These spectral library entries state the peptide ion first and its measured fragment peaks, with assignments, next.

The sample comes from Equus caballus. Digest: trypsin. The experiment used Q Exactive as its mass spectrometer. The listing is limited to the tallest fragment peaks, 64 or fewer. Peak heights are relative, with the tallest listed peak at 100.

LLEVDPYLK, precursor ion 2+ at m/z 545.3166
102.056 7.4 E immonium; 110.072 18.8;
120.081 36.4; 127.087 7.0;
129.103 53.8 y1-H2O; 130.087 16.2 y1-NH3;
136.076 55.1 Y immonium; 141.102 3.3;
143.118 15.5; 147.113 35.1 y1;
171.113 7.2; 175.119 11.2;
183.113 10.5; 183.150 10.7;
185.165 10.1; 199.181 100.0 a2;
201.124 7.4; 203.140 24.0;
204.134 6.3; 211.144 7.3;
213.088 5.2 internal DP; 214.119 5.5;
215.140 14.5 internal LE-CO; 217.134 6.4;
226.155 3.4; 227.176 27.0 b2;
233.129 21.7 internal PY-CO; 240.134 3.5;
242.186 5.7 y2-H2O; 243.135 12.1 internal LE;
244.166 21.2; 245.129 3.4;
248.161 3.4; 258.145 7.3;
260.197 23.4 y2; 261.124 25.8 internal PY;
269.186 9.0; 274.141 5.7;
281.125 5.6; 312.157 4.2 internal VDP;
326.135 5.9 internal EVD-H2O; 344.146 3.6 internal EVD;
374.208 11.5 internal PYL; 376.152 10.8 internal DPY;
391.236 11.8; 423.262 8.6 y3;
434.225 29.9; 455.208 15.6;
488.236 9.2; 490.289 12.8;
520.314 70.7 y4; 635.341 7.7 y5;
717.345 5.4; 734.411 6.9 y6;
845.435 6.4 y7-H2O; 863.451 27.5 y7;
976.537 7.4 y8
Reliability: very strong, 99%

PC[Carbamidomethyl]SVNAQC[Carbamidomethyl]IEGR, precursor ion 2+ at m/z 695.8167
110.072 16.3; 115.087 62.1;
129.103 30.9; 136.076 100.0;
175.119 55.6 y1; 230.096 64.8 a2;
232.141 39.6 y2; 249.160 38.3;
258.091 41.1 b2; 277.155 30.3;
345.123 28.1 b3; 451.449 36.9;
947.436 50.0 y8; 1133.538 67.1 y10;
1293.568 33.7 y11
Reliability: very strong, 99%

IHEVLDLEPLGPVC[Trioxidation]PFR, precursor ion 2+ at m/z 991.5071
110.072 7.5 H immonium; 120.081 7.1 F immonium;
129.103 4.8; 136.076 4.7;
166.061 4.6; 175.119 31.2 y1;
243.117 7.6; 251.151 15.3 b2;
322.188 12.9 y2; 380.193 23.4 b3;
419.241 100.0 y3; 479.262 11.9 b4;
570.235 10.0 y4; 707.373 8.9 b6;
820.457 7.4 b7; 823.381 6.8 y7;
949.494 9.2 b8; 1033.506 7.6 y9
Reliability: strong, 90%

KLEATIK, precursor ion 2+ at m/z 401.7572
101.072 5.1; 101.108 5.4 a1;
102.056 4.0 E immonium; 102.092 3.5;
110.072 17.9; 114.092 3.3;
127.087 11.6; 129.103 100.0 y1-H2O;
130.087 48.8 y1-NH3; 136.076 7.8;
147.113 43.2 y1; 155.082 9.0;
158.093 3.2; 159.113 3.1;
167.118 3.2; 171.113 3.2;
173.093 6.0; 175.119 11.8;
185.129 2.9; 187.145 13.2;
197.165 17.1; 201.087 3.2;
212.104 2.8; 215.140 11.6;
224.176 3.6 b2-H2O; 225.161 5.6 b2-NH3;
242.187 5.5 b2; 243.134 11.1;
249.099 3.7; 260.198 15.7 y2;
266.114 4.2; 267.109 3.7;
268.166 3.5; 284.125 10.9 internal EAT-H2O;
294.182 4.1; 302.136 10.9 internal EAT;
314.172 6.9 internal LEA; 316.154 16.7;
360.200 3.6; 361.246 9.4 y3;
371.230 3.5 b3; 372.710 5.7;
378.142 3.0; 393.244 6.1 prec-NH3 2+;
396.152 4.3; 397.209 15.7;
406.187 4.8; 414.271 3.2 y4-H2O;
415.220 7.6 internal LEAT; 425.240 3.4 b4-NH3;
432.282 14.0 y4; 465.761 3.0;
477.226 5.6; 508.280 5.7;
510.293 3.4; 521.276 3.5;
525.307 6.0 b5-H2O; 534.247 28.1;
543.316 10.7 b5; 561.327 17.0 y5;
631.299 4.8; 656.398 4.5 b6;
674.410 23.1 y6; 688.321 11.1
Reliability: very strong, 99%